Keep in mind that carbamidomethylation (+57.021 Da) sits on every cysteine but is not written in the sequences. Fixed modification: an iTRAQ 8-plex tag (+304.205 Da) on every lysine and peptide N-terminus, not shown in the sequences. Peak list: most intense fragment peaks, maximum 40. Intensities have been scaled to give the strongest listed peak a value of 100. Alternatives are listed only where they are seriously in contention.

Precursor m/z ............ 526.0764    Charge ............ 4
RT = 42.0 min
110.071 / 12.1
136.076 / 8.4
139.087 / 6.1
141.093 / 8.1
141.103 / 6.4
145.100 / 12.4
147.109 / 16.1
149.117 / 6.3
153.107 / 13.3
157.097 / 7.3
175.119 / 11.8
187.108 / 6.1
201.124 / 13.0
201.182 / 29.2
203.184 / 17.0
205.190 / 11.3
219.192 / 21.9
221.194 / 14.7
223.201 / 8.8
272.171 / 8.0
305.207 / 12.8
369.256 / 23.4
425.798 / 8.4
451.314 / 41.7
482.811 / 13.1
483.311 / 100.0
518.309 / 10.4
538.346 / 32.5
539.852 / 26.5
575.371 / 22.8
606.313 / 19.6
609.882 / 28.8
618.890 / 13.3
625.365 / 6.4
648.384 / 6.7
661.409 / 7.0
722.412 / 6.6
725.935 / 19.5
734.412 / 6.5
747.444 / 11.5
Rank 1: KLDLASVDLSK (99%)
Modified residues: only the fixed ones
Chemical formula: C73[13C]21H165N22[15N]3O27
Theoretical neutral mass: 2100.2922 Da
Error: -7.5 ppm
Bond coverage: 9 of 10
Protein's organism: Capra hircus
Neutral mass: 2100.276 Da
Stretches of unproven order: V7-D8
Fragment matches: 483.311: b3++, 451.314: y1, 538.346: y2, 609.882: b6-H2O++, 539.852: b4++, 369.256: b1++, 575.371: b5++, 725.935: b8++, 618.890: b6++, 425.798: b2++, 187.108: SV internal

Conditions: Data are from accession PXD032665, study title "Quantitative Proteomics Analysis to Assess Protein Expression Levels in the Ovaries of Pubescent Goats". Derived from Capra hircus. Digestion: trypsin. Data acquired on Q Exactive HF.